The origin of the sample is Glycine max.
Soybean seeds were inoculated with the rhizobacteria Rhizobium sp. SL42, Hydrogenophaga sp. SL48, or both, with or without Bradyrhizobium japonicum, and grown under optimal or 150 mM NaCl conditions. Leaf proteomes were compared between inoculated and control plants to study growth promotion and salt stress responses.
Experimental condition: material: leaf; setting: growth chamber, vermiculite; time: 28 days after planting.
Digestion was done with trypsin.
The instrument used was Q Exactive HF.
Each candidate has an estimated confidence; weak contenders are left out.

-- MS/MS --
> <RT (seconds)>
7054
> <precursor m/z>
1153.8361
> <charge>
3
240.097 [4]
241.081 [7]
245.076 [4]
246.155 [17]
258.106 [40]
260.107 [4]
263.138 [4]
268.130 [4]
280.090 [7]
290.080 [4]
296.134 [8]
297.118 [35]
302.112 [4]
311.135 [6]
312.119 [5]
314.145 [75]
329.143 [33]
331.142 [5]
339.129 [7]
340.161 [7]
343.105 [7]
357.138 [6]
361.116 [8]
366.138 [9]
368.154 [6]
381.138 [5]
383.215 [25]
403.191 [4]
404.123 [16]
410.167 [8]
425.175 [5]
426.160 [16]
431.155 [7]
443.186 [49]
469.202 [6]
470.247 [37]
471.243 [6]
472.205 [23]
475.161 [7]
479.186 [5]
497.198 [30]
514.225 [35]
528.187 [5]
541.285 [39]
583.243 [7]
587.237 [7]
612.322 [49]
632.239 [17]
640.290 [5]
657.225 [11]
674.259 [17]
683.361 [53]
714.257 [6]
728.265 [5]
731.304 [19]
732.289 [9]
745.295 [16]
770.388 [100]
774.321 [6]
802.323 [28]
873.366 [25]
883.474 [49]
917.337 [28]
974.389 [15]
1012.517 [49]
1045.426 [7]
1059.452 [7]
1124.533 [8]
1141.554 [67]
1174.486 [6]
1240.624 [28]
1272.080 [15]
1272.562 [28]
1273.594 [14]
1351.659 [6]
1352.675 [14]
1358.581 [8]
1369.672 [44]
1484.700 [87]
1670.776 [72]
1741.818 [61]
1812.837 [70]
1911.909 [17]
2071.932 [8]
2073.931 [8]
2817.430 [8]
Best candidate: NAQEAC(+57.02)AGDPTSGEC(+57.02)VAAWDEVEELSAAASHAR
Confidence: 0.99
Other possibilities: none
Formula: C140H215N43O56S2
Calculated mass: 3458.4739 Da
Matched intensity: 83%
Cleavages seen: 25 of 32
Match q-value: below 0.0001
Neutral mass: 3458.486 Da
Order taken from the database: N1-Q3, P10-E14, A32-R33
Annotated peaks: 240.097 [internal QE-H2O]; 245.076 [internal DE]; 246.155 [y2+]; 258.106 [internal QE]; 260.107 [internal C(+57.02)V]; 290.080 [internal EC(+57.02)]; 296.134 [b3-H2O+]; 297.118 [b3-NH3+]; 302.112 [internal WD]; 311.135 [internal AQE-H2O]; 314.145 [b3+]; 329.143 [internal AQE]; 331.142 [internal C(+57.02)VA]; 343.105 [internal EAC(+57.02)-H2O]; 361.116 [internal EAC(+57.02)]; 383.215 [y3+]; 404.123 [internal C(+57.02)AGD]; 425.175 [b4-H2O+]; 426.160 [b4-NH3+]; 431.155 [internal WDE]; 443.186 [b4+]; 470.247 [y4+]; 471.243 [internal VEEL]; 472.205 [internal PTSGE]; 497.198 [b5-NH3+]; 514.225 [b5+]; 541.285 [y5+]; 612.322 [y6+]; 632.239 [internal PTSGEC(+57.02)]; 657.225 [b6-NH3+]; 674.259 [b6+]; 683.361 [y7+]; 728.265 [b7-NH3+]; 745.295 [b7+]; 770.388 [y8+]; 774.321 [a8+]; 802.323 [b8+]; 883.474 [y9+]; 917.337 [b9+]; 1012.517 [y10+]; 1124.533 [y11-NH3+]; 1141.554 [y11+]; 1240.624 [y12+]; 1272.080 [y24++]; 1351.659 [y13-H2O+]; 1369.672 [y13+]; 1484.700 [y14+]; 1670.776 [y15+]; 1741.818 [y16+]; 1812.837 [y17+]; 1911.909 [y18+]; 2071.932 [y19+]